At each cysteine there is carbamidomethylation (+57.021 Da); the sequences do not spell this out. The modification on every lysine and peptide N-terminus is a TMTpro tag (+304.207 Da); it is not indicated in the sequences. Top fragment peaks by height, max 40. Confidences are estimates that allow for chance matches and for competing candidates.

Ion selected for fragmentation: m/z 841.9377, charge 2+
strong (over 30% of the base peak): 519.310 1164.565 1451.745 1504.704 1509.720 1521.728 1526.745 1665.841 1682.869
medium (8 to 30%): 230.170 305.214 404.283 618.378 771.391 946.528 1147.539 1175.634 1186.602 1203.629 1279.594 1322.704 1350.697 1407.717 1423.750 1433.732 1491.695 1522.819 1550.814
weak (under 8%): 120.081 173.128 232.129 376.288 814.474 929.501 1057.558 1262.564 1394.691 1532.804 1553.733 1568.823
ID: VDVGRDQEFTVN (99%)
Elemental formula: C66[13C]7H116N18[15N]2O25
Precursor error: +0.7 ppm
Intensity explained: 58%
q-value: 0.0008
Protein's organism: Python bivittatus
Neutral mass: 1681.861 Da
Order not shown by the fragments: G4-D6, Q7-E8
Labelled peaks:
p: 1682.869
b10: 1451.745
b2: 519.310
y10: 1164.565
y10-17: 1147.539
b8: 1203.629
b11: 1550.814
b10-18: 1433.732
b9: 1350.697
b6: 946.528
b1: 404.283
a10: 1423.750
a11: 1522.819
intact tag: 305.214
b8-17: 1186.602
a9: 1322.704
y11: 1279.594
b3: 618.378
a8: 1175.634
imm. F: 120.081
a1: 376.288
y11-17: 1262.564
b6-17: 929.501
b11-18: 1532.804
b5-17: 814.474
y2: 232.129
b7-17: 1057.558

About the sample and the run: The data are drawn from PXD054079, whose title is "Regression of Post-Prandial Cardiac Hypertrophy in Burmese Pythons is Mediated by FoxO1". The biological material was derived from Python bivittatus. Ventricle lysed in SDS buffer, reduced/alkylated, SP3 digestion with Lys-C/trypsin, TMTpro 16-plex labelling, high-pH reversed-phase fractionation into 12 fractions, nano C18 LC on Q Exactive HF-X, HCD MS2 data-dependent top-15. Sample conditions: material: heart ventricle tissue; mixed: pooled feeding timepoints (TMT multiplex). Cleavage enzyme: trypsin. The peptides were measured on Q Exactive HF-X. These are deconvoluted peaks, so an ion of higher charge, the precursor included, can appear at its 1+ m/z.